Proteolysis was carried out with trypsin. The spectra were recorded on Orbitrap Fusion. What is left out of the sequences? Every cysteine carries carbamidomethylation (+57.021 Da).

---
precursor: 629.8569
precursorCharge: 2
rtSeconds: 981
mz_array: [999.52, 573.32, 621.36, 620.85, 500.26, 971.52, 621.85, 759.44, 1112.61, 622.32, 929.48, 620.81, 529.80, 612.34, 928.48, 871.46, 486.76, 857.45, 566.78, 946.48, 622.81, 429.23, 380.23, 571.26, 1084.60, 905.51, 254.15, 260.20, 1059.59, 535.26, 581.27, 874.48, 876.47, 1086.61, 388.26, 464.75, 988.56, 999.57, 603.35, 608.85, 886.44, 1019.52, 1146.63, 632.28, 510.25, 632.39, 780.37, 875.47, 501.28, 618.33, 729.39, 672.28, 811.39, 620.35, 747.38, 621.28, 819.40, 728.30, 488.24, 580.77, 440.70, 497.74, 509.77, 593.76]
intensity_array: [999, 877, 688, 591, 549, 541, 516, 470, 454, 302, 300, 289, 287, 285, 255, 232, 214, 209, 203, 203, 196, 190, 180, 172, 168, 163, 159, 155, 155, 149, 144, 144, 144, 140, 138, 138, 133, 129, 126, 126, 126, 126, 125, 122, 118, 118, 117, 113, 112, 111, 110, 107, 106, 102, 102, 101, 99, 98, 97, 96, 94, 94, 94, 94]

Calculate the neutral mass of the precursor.
A neutral mass of 1257.699 Da follows from (m/z − 1.00728) × 2.

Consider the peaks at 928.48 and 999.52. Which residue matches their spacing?
With a residue mass of 71.04, alanine (A) matches the gap of 71.04.

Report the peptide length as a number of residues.
Its length is 12 residues.

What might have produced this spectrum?
LSAIDRNTGALK (99%)

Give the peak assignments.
{"260.20": "y2", "388.26": "y4", "603.35": "y6", "759.44": "y7", "380.23": "y7²⁺", "874.48": "y8", "529.80": "y10²⁺", "573.32": "y11²⁺", "500.26": "b5", "871.46": "b8", "928.48": "b9", "464.75": "b9²⁺", "999.52": "b10", "1112.61": "b11", "857.45": "y8-NH3", "429.23": "y8-NH3²⁺", "254.15": "b3-H2O", "971.52": "a10", "1084.60": "a11", "620.85": "precursor-H2O²⁺", "621.36": "precursor-NH3²⁺", "929.48": "b9+i"}

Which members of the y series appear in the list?
y2, y4, y6, y7, y8, y10 and y11.

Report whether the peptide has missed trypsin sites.
1, after R6.